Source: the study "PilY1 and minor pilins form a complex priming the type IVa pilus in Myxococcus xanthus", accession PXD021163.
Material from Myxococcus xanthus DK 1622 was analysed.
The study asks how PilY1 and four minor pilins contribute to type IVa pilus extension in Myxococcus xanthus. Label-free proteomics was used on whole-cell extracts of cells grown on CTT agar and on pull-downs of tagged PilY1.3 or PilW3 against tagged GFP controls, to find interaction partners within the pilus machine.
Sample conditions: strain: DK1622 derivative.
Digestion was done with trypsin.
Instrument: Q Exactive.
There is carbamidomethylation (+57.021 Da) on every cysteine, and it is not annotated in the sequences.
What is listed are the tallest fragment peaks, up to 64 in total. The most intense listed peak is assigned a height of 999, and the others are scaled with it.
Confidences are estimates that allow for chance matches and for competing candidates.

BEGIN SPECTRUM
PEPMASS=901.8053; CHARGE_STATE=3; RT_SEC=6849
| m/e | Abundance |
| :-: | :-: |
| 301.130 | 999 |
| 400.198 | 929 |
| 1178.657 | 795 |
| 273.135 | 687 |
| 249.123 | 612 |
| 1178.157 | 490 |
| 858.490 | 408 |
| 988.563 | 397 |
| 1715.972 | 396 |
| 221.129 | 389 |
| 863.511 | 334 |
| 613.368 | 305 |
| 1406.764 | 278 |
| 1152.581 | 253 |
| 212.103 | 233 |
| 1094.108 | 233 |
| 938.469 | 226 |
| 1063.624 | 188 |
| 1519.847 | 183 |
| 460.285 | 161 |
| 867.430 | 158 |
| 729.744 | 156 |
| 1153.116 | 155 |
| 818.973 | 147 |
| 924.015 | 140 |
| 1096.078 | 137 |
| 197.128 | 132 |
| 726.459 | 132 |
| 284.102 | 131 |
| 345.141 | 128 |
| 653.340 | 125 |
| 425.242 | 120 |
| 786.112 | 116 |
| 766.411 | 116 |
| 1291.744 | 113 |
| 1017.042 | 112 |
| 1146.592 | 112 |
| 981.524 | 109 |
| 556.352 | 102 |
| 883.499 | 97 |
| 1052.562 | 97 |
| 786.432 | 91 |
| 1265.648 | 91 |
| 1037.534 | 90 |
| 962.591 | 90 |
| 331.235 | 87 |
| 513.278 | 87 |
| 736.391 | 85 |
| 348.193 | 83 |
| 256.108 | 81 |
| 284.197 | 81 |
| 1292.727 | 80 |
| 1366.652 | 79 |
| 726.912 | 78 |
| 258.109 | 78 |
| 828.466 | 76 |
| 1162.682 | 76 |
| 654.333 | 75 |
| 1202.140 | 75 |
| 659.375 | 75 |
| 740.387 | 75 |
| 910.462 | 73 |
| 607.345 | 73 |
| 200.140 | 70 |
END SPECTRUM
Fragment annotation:
| m/z | ion |
|---|---|
| 331.24 | y(3) +ALK |
| 556.35 | y(6) +PGA |
| 613.37 | y(7) +G |
| 726.46 | y(8) +L |
| 863.51 | y(9) +H |
| 962.59 | y(10) +V |
| 1063.62 | y(11) +T |
| 1162.68 | y(12) +V |
| 1291.74 | y(13) +E |
| 1406.76 | y(14) +D |
| 1519.85 | y(15) +L |
| 1715.97 | y(17) +PV |
| 858.49 | y(17) 2+ |
| 924.02 | y(18) 2+ +M |
| 981.52 | y(19) 2+ +D |
| 1017.04 | y(20) 2+ +A |
| 1052.56 | y(21) 2+ +A |
| 1096.08 | y(22) 2+ +S |
| 1202.14 | y(24) 2+ +VL |
| 301.13 | b(2) +NW |
| 400.20 | b(3) +V |
| 513.28 | b(4) +L |
| 284.10 | b(2)-NH3 |
| 653.34 | b(6)-H2O |
| 654.33 | b(6)-NH3 |
| 1037.53 | b(19)-NH3 2+ |
| 273.14 | a(2) |
| 197.13 | int PV |
| 212.10 | int GPG |
| 258.11 | int AAD |
| 345.14 | int SAAD |
| 425.24 | int PVLD |
Top candidate: NWVLSAADMPVLDEVTVHLGPGAALK (prob. 0.90)
Modifications: none
Elemental formula: C122H195N31O36S
Calculated monoisotopic mass: 2702.4102 Da
Share of listed intensity explained: 55%
Cleavages seen: 19 of 25
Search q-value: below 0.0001
Protein's organism: Myxococcus xanthus
Measured neutral mass: 2702.394 Da